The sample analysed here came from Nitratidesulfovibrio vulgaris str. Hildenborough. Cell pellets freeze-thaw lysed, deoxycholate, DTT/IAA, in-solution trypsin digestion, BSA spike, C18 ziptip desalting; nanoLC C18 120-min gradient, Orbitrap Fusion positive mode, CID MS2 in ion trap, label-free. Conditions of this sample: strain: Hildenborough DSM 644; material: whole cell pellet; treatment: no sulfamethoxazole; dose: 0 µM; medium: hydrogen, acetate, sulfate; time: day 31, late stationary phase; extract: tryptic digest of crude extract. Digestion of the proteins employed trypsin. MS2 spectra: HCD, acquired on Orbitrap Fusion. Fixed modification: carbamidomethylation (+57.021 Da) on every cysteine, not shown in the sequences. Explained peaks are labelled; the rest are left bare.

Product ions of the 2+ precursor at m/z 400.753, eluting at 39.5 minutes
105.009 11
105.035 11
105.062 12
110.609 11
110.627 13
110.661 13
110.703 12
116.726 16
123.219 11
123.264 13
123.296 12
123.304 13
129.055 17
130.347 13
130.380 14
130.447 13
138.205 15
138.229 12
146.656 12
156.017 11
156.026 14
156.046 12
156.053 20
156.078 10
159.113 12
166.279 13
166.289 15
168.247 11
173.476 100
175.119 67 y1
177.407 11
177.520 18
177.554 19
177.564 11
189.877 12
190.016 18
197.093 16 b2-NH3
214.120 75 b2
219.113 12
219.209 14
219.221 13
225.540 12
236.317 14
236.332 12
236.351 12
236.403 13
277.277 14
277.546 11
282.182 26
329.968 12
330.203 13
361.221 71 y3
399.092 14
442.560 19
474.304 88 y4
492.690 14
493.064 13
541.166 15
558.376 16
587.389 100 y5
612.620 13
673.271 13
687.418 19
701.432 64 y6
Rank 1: VNIISVR
How sure: secure
Modifications: none
Chemical formula: C35H65N11O10
Theoretical neutral mass: 799.4916 Da
Share of listed intensity explained: 36%
Protein match: UTP--glucose-1-phosphate uridylyltransferase (galU, Q72CK0)
Protein positions: 98-104
Neutral mass: 799.491 Da
Cleavage: one end was not made by the enzyme
Order taken from the database: S5-V6